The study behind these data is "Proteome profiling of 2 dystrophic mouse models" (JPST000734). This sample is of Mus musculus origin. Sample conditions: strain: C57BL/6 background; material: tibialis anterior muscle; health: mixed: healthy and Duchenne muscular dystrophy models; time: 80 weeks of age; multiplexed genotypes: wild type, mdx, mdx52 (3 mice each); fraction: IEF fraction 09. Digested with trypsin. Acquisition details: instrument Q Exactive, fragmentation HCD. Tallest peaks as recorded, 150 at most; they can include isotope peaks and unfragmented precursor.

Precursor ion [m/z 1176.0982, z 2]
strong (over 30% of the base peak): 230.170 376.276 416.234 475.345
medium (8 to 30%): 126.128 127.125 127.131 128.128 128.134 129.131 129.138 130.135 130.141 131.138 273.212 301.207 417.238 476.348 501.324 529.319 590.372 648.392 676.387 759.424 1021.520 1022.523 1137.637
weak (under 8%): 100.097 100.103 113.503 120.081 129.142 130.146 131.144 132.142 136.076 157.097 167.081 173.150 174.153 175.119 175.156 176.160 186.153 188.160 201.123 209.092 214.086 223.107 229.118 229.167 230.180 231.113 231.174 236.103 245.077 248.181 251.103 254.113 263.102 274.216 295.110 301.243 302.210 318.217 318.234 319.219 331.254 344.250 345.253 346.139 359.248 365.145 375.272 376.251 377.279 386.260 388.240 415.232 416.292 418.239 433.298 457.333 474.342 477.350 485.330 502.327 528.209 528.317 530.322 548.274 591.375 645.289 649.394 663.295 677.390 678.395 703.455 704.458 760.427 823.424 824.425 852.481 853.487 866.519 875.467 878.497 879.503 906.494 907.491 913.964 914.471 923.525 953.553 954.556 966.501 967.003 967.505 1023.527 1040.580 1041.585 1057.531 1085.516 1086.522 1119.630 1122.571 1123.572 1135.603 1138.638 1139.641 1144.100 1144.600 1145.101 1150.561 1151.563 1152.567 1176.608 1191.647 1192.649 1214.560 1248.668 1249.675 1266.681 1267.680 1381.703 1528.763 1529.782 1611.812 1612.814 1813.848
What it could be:
* [TMT6plex]-ADIFM[Oxidation]FDEPSSYLDVK[TMT6plex], 99%
Molecular formula: C102[13C]8H165N19[15N]2O33S; Monoisotopic mass: 2350.1808 Da; Cleavages seen: 15 of 15; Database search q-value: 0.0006; Protein: ATP-binding cassette sub-family E member 1 (Abce1, P61222); Organism: Mus musculus; Precursor neutral mass: 2350.182 Da
Identified fragments: 120.081 imm(F), 126.128 tag reporter, 127.125 tag reporter, 127.131 tag reporter, 128.128 tag reporter, 128.134 tag reporter, 129.131 tag reporter, 129.138 tag reporter, 129.142 tag reporter, 130.135 tag reporter, 130.141 tag reporter, 130.146 tag reporter, 131.138 tag reporter, 131.144 tag reporter, 132.142 tag reporter isotope, 136.076 imm(Y), 201.123 int. DI-CO, 223.107 int. SY-CO, 229.118 int. DI, 230.170 whole tag, 231.174 whole tag isotope, 245.077 int. DE, 251.103 int. SY, 263.102 int. FD, 273.212 a1+, 274.216 a1+ isotope, 295.110 int. FM[Oxidation], 301.207 b1+, 302.210 b1+ isotope, 359.248 y1-NH3+, 376.276 y1+, 377.279 y1+ isotope, 388.240 a2+, 416.234 b2+, 417.238 b2+ isotope, 418.239 b2+ 2nd isotope, 457.333 y2-H2O+, 475.345 y2+, 476.348 y2+ isotope, 477.350 y2+ 2nd isotope, 501.324 a3+, 502.327 a3+ isotope, 529.319 b3+, 530.322 b3+ isotope, 548.274 int. PSSYL, 590.372 y3+, 591.375 y3+ isotope, 648.392 a4+, 649.394 a4+ isotope, 663.295 int. PSSYLD, 676.387 b4+, 677.390 b4+ isotope, 678.395 b4+ 2nd isotope, 703.455 y4+, 704.458 y4+ isotope, 759.424 b5-CH4SO+, 760.427 b5-CH4SO+ isotope, 823.424 b5+, 824.425 b5+ isotope, 866.519 y5+, 906.494 b6-CH4SO+, 907.491 b6-CH4SO+ isotope, 953.553 y6+, 954.556 y6+ isotope, 1021.520 b7-CH4SO+, 1022.523 b7-CH4SO+ isotope, 1023.527 b7-CH4SO+ 2nd isotope, 1040.580 y7+, 1041.585 y7+ isotope, 1085.516 b7+, 1086.522 b7+ isotope, 1119.630 y8-H2O+, 1137.637 y8+, 1138.638 y8+ isotope, 1139.641 y8+ 2nd isotope, 1144.100 p-CH4SO++, 1144.600 p-CH4SO++ isotope, 1145.101 p-CH4SO++ 2nd isotope, 1150.561 b8-CH4SO+, 1151.563 b8-CH4SO+ isotope, 1152.567 b8-CH4SO+ 2nd isotope, 1214.560 b8+, 1248.668 y9-H2O+, 1249.675 y9-H2O+ isotope, 1266.681 y9+, 1267.680 y9+ isotope, 1381.703 y10+, 1528.763 y11+, 1611.812 y12-CH4SO+, 1612.814 y12-CH4SO+ isotope